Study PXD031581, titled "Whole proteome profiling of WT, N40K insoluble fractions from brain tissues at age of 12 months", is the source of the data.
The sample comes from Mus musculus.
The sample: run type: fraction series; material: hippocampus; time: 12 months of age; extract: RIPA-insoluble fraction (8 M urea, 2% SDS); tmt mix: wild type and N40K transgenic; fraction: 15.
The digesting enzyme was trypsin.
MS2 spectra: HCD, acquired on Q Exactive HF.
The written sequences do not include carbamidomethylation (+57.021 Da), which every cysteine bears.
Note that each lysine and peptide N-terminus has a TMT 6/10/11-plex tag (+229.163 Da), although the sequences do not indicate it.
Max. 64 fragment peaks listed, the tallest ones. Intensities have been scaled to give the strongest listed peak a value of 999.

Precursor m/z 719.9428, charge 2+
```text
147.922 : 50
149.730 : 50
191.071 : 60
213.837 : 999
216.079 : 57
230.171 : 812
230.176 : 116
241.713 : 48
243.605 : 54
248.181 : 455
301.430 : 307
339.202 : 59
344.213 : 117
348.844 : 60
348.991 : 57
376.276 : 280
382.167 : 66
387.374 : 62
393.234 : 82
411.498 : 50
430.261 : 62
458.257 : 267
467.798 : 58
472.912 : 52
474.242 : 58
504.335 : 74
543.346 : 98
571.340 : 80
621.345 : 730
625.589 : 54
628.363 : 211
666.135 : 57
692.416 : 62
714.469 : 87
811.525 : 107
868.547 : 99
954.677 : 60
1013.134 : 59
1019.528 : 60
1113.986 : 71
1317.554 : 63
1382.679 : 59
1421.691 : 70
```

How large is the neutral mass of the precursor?
Result 1437.871 Da; calc: (m/z − 1.00728) × 2.

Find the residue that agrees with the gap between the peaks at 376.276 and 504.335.
Observed 128.059, residue mass 128.059, matched to glutamine (Q).

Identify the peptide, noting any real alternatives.
NNLGPPLQK
Probability correct: 0.99

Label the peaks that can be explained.
mz,ion
230.171,intact tag
339.202,PLQ internal
344.213,b1
376.276,y1
430.261,a2
458.257,b2
504.335,y2
543.346,a3
571.340,b3
628.363,b4
714.469,y4
811.525,y5
868.547,y6

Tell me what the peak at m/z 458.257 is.
The ion at m/z 458.257 is b2, corresponding to the first 2 residues (NN), charge 1+.

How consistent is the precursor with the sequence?
The calculated m/z comes out at 719.9427, for an error of +0.1 ppm.

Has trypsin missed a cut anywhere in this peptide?
None present.

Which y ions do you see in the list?
y1, y2, y4, y5 and y6.